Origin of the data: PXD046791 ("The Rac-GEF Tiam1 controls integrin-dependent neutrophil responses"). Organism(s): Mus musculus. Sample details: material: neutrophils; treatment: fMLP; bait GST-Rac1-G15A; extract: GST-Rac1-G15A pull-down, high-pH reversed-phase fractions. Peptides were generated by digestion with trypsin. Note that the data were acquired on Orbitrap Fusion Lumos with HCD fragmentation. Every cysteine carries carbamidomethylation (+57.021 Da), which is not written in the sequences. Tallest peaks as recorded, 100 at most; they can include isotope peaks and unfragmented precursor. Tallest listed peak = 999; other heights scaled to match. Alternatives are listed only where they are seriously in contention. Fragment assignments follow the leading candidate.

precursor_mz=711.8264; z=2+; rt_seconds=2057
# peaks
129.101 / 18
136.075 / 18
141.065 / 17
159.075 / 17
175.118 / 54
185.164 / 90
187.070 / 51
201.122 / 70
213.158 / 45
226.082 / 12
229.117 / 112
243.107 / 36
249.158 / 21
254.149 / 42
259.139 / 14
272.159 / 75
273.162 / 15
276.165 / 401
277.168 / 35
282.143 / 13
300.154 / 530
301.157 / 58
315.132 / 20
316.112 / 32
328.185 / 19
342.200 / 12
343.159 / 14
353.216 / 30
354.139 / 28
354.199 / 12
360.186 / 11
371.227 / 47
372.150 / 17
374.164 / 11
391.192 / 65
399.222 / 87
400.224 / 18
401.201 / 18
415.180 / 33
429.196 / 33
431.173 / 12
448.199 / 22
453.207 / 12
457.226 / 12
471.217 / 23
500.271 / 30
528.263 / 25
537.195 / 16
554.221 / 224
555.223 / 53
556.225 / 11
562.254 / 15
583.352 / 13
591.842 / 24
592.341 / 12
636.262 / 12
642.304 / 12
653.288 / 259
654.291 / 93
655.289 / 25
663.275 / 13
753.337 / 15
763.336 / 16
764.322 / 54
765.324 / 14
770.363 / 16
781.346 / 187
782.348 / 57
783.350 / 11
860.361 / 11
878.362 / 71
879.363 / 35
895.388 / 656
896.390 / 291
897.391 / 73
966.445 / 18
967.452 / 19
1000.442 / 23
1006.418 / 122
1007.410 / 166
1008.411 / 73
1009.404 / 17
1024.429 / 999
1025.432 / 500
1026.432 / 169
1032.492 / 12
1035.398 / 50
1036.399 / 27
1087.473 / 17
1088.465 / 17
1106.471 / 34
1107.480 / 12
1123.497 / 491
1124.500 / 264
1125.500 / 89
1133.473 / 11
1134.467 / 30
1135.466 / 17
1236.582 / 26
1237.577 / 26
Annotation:
175.12 y1
276.17 y2
391.19 y3
554.22 y4
653.29 y5
781.35 y6
895.39 y7
448.20 y7++
1024.43 y8
1123.50 y9
562.25 y9++
1236.58 y10
187.07 b2
300.15 b3
399.22 b4
528.26 b5
642.30 b6
770.36 b7
259.14 y2-NH3
374.16 y3-NH3
537.20 y4-NH3
636.26 y5-NH3
763.34 y6-H2O
764.32 y6-NH3
878.36 y7-NH3
1006.42 y8-H2O
1007.41 y8-NH3
1106.47 y9-NH3
282.14 b3-H2O
753.34 b7-NH3
159.08 a2
272.16 a3
371.23 a4
500.27 a5
185.16 int. IV-CO
201.12 int. DI-CO
213.16 int. IV
229.12 int. DI
243.11 int. NQ
328.19 int. DIV
342.20 int. IVE
343.16 int. VEN
354.14 int. ENQ-H2O
372.15 int. ENQ
457.23 int. DIVE
471.22 int. VENQ
273.16 a3 M+1
277.17 y2 M+1
301.16 b3 M+1
400.22 b4 M+1
555.22 y4 M+1
556.23 y4 M+2
654.29 y5 M+1
655.29 y5 M+2
765.32 y6-NH3 M+1
782.35 y6 M+1
783.35 y6 M+2
879.36 y7-NH3 M+1
896.39 y7 M+1
897.39 y7 M+2
1008.41 y8-NH3 M+1
1025.43 y8 M+1
1026.43 y8 M+2
1107.48 y9-NH3 M+1
1124.50 y9 M+1
1125.50 y9 M+2
1237.58 y10 M+1
Hits:
1. ADIVENQVM[Dioxidation]DTR: 0.90
Modified residues: dioxidation on M9
Monoisotopic mass: 1421.6457 Da
Explained intensity: 91%
Neutral mass: 1421.638 Da
Residues the ladder does not order: A1-D2